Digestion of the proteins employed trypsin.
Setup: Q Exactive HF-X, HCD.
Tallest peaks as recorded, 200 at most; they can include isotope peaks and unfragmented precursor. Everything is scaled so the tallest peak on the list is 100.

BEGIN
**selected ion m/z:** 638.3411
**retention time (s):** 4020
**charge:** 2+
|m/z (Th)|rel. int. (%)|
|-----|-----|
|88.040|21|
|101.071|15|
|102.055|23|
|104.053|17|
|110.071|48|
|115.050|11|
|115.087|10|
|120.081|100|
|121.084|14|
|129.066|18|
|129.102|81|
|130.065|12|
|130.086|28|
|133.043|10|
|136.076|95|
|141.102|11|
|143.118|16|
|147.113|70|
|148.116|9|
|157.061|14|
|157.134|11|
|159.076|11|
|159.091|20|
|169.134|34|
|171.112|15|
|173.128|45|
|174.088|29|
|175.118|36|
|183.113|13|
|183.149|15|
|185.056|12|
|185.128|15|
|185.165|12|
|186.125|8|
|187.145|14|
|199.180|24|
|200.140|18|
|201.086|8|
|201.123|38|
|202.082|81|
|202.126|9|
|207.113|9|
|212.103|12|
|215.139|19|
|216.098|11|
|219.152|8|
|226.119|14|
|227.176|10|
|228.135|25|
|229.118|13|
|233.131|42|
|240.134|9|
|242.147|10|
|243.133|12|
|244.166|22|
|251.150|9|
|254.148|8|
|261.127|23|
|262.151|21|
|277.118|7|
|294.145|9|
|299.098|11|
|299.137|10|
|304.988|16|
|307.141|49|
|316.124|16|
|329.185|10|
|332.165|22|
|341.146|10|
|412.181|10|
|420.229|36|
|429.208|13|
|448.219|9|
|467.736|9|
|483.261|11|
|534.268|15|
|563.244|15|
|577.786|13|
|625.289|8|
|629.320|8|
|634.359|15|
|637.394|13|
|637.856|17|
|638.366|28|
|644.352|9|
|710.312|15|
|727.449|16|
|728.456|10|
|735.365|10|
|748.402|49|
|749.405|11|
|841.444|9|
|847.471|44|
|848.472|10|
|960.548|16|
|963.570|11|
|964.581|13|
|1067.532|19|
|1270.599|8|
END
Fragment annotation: b2 at 202.082; y1-H2O at 129.102; y1 at 147.113; y2 at 307.141; y6 at 748.402; y7 at 847.471; y3 at 420.229; a2 at 174.088; y1-NH3 at 130.086; b3 at 316.124; y8 at 960.548; y5 at 634.359; b4 at 429.208; b2-NH3 at 185.056; b3-NH3 at 299.098; y6 iso1 at 749.405; b4-NH3 at 412.181; Imm-C(cam) at 133.043; y7 iso1 at 848.472; y1 iso1 at 148.116; b6-NH3 at 625.289
Putative peptide: NSNLVNTLLC[Carbamidomethyl]K 99%
Mods: carbamidomethylation on C10; Chemical formula: C53H94N16O18S; Error: +1.9 ppm; Explained intensity: 31%; Bonds covered: 8 of 10; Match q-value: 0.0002